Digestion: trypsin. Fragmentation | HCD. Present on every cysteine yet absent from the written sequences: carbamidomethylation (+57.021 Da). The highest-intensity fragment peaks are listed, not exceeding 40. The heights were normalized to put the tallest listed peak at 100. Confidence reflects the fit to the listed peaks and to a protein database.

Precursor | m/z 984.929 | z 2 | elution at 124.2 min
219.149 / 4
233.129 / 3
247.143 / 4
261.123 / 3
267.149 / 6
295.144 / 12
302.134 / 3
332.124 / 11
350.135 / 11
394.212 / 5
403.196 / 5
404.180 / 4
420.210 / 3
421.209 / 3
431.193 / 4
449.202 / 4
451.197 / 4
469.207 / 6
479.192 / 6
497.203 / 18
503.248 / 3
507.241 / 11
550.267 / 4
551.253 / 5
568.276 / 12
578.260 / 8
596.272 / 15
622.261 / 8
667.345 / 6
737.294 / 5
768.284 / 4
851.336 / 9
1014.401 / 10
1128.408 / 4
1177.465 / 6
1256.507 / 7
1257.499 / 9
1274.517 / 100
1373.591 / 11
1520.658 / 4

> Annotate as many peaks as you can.
420.210,y4
507.241,y5 +S
622.261,y6 +D
737.294,y7 +D
851.336,y8 +N
1014.401,y9 +Y
1177.465,y10 +Y
1274.517,y11 +P
1373.591,y12 +V
1520.658,y13 +F
302.134,b3 +VN[+0.9840]S
449.202,b4 +F
596.272,b5 +F
1256.507,y11-H2O
1257.499,y11-NH3
431.193,b4-H2O
578.260,b5-H2O
421.209,a4
568.276,a5
219.149,internal-FV-CO
233.129,internal-PY-CO
247.143,internal-FV
261.123,internal-PY
267.149,internal-FF-CO
295.144,internal-FF
332.124,internal-N[+0.9840]SF-H2O
350.135,internal-N[+0.9840]SF
394.212,internal-FFV
497.203,internal-N[+0.9840]SFF
768.284,internal-PYYNDD

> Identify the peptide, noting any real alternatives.
VN[+0.9840]SFFVPYYNDDSGSEK (highly likely)